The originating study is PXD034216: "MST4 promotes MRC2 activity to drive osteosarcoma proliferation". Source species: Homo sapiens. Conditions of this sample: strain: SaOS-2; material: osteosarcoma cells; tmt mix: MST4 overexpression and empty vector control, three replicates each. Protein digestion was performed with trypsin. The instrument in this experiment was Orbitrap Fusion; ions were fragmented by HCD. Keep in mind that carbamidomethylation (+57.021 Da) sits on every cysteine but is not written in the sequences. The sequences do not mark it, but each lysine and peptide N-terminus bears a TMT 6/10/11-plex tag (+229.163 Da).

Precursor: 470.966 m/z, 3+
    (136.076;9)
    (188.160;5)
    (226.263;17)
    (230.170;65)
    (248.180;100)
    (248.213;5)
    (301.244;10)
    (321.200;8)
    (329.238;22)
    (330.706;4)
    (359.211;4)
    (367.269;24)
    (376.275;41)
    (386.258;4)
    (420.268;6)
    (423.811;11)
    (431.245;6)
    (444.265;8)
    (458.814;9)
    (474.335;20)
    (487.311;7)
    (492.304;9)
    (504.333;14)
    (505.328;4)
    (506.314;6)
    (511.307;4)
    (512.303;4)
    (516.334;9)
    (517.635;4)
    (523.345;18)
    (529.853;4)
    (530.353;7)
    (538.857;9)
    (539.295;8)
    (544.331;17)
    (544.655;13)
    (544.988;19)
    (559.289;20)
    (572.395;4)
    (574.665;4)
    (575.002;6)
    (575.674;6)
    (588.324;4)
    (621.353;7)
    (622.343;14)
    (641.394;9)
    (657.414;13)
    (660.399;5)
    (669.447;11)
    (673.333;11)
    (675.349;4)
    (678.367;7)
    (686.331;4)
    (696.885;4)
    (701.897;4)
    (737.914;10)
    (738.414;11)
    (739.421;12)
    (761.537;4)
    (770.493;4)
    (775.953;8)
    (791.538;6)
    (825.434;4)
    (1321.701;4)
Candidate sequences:
#1 SNLIIHQK | high
Mods: only the fixed ones
Molecular formula: C58[13C]8H113N15[15N]2O16
Share of listed intensity explained: 27%
Bonds covered: 6 of 7
Order not fixed by the main ion series: S1-N2
Peak assignments:
230.170	intact tag
376.275	y1
544.331	b3
504.333	y2
657.414	b4
516.334	a3
641.394	y3
321.200	y3++
487.311	y2-NH3
431.245	b2
770.493	b5